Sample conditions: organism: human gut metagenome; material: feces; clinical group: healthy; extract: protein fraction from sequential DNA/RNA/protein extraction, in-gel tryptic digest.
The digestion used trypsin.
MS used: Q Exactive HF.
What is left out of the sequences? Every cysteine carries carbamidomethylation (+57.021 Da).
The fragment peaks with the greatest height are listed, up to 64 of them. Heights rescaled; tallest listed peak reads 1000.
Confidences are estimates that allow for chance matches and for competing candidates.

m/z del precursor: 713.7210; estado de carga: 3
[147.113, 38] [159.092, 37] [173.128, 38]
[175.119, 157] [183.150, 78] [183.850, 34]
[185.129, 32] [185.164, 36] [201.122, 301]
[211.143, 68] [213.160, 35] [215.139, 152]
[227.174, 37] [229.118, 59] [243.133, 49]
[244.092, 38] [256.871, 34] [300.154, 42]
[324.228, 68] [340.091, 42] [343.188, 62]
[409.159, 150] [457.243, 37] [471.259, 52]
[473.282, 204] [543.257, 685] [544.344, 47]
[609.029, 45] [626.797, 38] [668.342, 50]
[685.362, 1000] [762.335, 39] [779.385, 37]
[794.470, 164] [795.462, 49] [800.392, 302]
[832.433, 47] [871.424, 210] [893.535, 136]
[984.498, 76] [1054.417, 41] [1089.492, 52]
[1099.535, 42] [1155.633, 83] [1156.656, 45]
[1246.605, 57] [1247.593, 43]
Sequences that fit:
#1 DNKLPILVFDLADPDNIAR, probability 99%
Modified residues: none; Chemical formula: C96H155N25O30; Calculated monoisotopic mass: 2138.1372 Da; Intensity explained: 65%; Measured neutral mass: 2138.141 Da; Residues whose order the peaks leave open: D1-L4, P5-L7, P14-D15, N16-A18
Peak assignments:
685.362 y6
800.392 y7
201.122 DL-CO internal
871.424 y8
473.282 y4
794.470 b7
175.119 y1
893.535 b8
1155.633 b10
183.150 LP-CO internal
984.498 y9
211.143 LP internal
324.228 LPI internal
343.188 y6²⁺
229.118 DL internal
1246.605 y11
471.259 b4
668.342 y6-NH3
300.154 DLA internal
1099.535 y10
227.174 IL internal
185.164 LV-CO internal
213.160 LV internal
185.129 LA internal